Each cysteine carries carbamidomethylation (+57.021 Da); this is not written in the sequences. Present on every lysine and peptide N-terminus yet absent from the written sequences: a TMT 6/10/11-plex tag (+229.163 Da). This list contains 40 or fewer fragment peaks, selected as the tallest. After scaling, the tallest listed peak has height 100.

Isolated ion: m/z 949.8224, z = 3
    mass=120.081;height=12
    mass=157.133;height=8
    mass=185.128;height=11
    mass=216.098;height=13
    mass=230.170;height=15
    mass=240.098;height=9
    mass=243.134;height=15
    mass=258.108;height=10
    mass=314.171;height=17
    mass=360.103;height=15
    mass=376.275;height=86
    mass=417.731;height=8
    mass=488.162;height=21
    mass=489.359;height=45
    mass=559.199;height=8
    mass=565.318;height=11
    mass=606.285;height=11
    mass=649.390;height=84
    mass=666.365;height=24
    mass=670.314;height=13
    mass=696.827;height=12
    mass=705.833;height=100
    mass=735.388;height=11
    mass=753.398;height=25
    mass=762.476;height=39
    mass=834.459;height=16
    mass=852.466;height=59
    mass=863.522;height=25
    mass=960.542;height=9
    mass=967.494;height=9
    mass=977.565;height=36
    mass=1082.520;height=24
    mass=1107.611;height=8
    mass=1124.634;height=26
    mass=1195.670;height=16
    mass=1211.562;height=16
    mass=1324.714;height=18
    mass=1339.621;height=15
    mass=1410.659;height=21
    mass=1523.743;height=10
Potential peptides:
#1 ATYTSVN(deam)DEQAIEAFNTLCLK | 99%
Molecular formula: C119[13C]8H201N27[15N]2O42S; Theoretical neutral mass: 2846.4414 Da; Matched intensity: 84%; Cleavages seen: 18 of 20; From protein: Tryptophan synthase beta chain (trpB, A0ABX6NHZ3); Residues: 327-347; Observed mass: 2846.445 Da; Order taken from the database: A1-Y3
Explained peaks: 376.275 (y1); 649.390 (y3); 852.466 (b6); 489.359 (y2); 762.476 (y4); 977.565 (y6); 1124.634 (y7); 753.398 (b5); 863.522 (y5); 666.365 (b4); 1082.520 (b8); 488.162 (int(N(deam)DEQ)); 1410.659 (b11); 1324.714 (y9); 314.171 (int(AIE)); 834.459 (b6-18); 1195.670 (y8); 1211.562 (b9); 360.103 (int(N(deam)DE)); 230.170 (tag ion); 1339.621 (b10); 243.134 (int(IE)); 216.098 (int(NT)); 120.081 (imm F); 735.388 (b5-18); 565.318 (b3); 185.128 (int(AI)); 258.108 (int(EQ)); 1523.743 (b12); 967.494 (b7); 240.098 (int(EQ-18)); 960.542 (y6-17); 157.133 (int(AI-28)); 1107.611 (y7-17)

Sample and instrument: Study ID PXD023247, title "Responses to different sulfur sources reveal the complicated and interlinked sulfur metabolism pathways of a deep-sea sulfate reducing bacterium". Species: Oceanidesulfovibrio marinus. The digestion used trypsin. Precursors were fragmented using HCD; instrument: Q Exactive Plus.